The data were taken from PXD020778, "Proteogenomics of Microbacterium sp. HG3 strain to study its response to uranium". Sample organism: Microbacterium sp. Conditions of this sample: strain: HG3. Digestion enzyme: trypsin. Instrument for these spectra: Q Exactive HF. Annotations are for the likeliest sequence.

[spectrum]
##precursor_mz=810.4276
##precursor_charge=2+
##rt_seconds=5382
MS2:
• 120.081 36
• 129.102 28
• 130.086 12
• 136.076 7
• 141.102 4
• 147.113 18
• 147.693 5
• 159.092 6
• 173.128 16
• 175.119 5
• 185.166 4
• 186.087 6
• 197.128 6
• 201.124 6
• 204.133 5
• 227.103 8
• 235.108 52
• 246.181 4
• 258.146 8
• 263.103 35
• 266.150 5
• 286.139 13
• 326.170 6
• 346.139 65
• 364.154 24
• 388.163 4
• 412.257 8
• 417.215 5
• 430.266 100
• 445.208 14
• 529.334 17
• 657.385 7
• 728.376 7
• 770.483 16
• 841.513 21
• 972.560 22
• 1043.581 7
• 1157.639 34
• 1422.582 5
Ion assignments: 147.113 is y1 +K, 246.181 is y2 +V, 430.266 is y4 +PS, 529.334 is y5 +V, 657.385 is y6 +Q, 770.483 is y7 +L, 841.513 is y8 +A, 972.560 is y9 +M, 1043.581 is y10 +A, 1157.639 is y11 +N, 263.103 is b2 +DF, 364.154 is b3 +T, 129.102 is y1-H2O, 130.086 is y1-NH3, 412.257 is y4-H2O, 346.139 is b3-H2O, 445.208 is b4-H2O, 235.108 is a2, 173.128 is internal-TV-CO, 186.087 is internal-NA, 197.128 is internal-VP, 201.124 is internal-TV, 388.163 is internal-NAMA, 120.081 is F immonium
Best candidate: DFTVNAMALQVPSVK
ID confidence: confident
PTMs: none
Chemical formula: C72H118N18O22S
Intensity explained: 86%
Order not fixed by the main ion series: D1-F2, P12-S13